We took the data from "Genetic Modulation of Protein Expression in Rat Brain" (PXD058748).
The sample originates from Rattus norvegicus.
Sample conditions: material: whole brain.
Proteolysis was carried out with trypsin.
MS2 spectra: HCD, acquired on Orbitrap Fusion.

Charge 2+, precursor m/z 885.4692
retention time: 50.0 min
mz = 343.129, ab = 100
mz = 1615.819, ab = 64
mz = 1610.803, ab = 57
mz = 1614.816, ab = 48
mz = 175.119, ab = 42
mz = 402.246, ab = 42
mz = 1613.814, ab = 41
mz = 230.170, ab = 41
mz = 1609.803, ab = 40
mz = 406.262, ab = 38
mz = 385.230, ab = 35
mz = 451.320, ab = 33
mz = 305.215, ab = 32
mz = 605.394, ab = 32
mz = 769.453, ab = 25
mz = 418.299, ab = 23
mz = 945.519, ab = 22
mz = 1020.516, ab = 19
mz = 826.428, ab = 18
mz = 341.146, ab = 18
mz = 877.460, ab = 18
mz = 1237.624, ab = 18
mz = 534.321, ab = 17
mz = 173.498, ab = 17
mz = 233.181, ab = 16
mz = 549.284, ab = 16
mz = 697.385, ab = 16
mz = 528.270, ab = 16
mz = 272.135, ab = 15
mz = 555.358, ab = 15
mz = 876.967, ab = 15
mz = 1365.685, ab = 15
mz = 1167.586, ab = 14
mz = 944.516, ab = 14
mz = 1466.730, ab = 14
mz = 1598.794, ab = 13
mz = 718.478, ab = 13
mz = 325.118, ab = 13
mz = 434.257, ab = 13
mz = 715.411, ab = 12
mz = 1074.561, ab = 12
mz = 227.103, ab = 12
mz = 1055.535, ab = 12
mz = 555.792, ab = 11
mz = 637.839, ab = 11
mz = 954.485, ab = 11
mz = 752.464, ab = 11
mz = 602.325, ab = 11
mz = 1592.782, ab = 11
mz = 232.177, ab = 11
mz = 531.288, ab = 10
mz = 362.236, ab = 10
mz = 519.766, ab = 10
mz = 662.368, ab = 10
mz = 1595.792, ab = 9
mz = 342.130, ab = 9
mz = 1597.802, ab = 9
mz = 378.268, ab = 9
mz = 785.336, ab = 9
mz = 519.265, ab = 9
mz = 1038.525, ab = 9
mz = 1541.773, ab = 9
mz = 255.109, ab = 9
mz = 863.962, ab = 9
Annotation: y_1 = 175.119, y_3 = 402.246, y_4 = 531.288, y_5 = 602.325, y_6 = 715.411, y_8 = 944.516, b_1 = 406.262, b_2 = 534.321, b_3 = 697.385, b_4 = 826.428, b_5 = 954.485, b_6 = 1055.535, y_2-17 = 272.135, a_1 = 378.268, intact tag = 305.215
Peptide call: [TMTpro]-TQYEQTLAELNR 99%
Modifications: a TMTpro tag on the N-terminus
Calculated monoisotopic mass: 1768.9280 Da
Share of listed intensity explained: 23%
Protein match: Protein kinase C and casein kinase substrate in neurons 3 (Pacsin3, A0A8I6AS02)
Taxon: Rattus norvegicus
Order not shown by the fragments: L10-N11